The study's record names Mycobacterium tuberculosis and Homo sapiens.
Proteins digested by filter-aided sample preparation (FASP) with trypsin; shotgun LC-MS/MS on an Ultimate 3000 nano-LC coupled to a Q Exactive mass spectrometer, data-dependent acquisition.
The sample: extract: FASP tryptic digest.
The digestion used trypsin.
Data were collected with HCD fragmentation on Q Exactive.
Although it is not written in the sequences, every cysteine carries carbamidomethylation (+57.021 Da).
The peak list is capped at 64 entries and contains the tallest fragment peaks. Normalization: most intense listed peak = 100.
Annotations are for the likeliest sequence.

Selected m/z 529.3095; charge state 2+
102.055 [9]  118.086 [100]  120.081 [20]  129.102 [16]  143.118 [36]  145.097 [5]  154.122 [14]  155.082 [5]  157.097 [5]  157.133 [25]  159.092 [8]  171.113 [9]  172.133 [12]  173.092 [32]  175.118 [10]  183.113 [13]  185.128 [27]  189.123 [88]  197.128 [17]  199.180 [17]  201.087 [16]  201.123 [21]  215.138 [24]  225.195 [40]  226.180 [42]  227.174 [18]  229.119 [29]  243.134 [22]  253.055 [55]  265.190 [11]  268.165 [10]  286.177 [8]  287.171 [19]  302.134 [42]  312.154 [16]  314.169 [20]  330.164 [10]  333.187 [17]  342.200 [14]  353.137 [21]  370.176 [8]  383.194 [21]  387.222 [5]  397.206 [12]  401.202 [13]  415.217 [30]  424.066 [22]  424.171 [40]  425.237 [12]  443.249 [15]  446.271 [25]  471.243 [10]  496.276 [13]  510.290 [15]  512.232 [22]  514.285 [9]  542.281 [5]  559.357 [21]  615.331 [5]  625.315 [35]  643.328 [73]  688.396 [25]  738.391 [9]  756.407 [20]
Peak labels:
118.086 → y1 +V
189.123 → y2 +A
229.119 → b2 +LD
342.200 → b3 +I
443.249 → b4 +T
514.285 → b5 +A
643.328 → b6 +E
756.407 → b7 +I
171.113 → y2-H2O
425.237 → b4-H2O
496.276 → b5-H2O
625.315 → b6-H2O
201.123 → a2
615.331 → a6
268.165 → int(ITA-H2O)
286.177 → int(ITA)
302.134 → int(TAE)
312.154 → int(DIT-H2O)
314.169 → int(AEI)
330.164 → int(DIT)
401.202 → int(DITA)
415.217 → int(ITAE)
102.055 → immonium E
Interpretation: LDITAEILAV, 99%
PTMs: none
Formula: C48H84N10O16
Matched intensity: 43%
Cleavages seen: 8 of 9
Protein: BPI fold-containing family A member 1 (BPIFA1, Q9NP55)
Protein's organism: Homo sapiens
Residues whose order the peaks leave open: L1-D2